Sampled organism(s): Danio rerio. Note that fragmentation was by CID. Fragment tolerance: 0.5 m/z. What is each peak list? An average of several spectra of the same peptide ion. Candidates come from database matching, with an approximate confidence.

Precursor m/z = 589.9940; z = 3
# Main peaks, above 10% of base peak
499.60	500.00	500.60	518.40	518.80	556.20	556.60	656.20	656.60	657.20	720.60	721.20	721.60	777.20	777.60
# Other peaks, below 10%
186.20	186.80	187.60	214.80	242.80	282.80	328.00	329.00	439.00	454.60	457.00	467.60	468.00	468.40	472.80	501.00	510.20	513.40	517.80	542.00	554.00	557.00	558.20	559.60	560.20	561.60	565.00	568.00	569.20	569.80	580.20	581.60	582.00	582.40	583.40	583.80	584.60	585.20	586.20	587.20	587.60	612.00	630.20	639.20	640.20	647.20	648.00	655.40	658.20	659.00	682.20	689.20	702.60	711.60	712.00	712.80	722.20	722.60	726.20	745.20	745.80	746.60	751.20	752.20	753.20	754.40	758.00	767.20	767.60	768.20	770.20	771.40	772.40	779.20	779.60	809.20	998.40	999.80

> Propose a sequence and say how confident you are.
TIIEEAIPM(+15.99)VTGPKPR
ID confidence: 0.99

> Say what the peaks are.
m/z 754.40: y7
m/z 998.40: y9
m/z 499.60: y9++
m/z 656.20: y12++
m/z 720.60: y13++
m/z 777.60: y14++
m/z 518.40: y14+++
m/z 214.80: b2
m/z 457.00: b4
m/z 586.20: b5
m/z 770.20: b7
m/z 556.20: y10++ or y15+++

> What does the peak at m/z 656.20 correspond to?
It is y12++ at m/z 656.20: the last 12 residues (EAIPMVTGPKPR), charge 2+.

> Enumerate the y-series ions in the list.
y7, y9, y12, y13 and y14.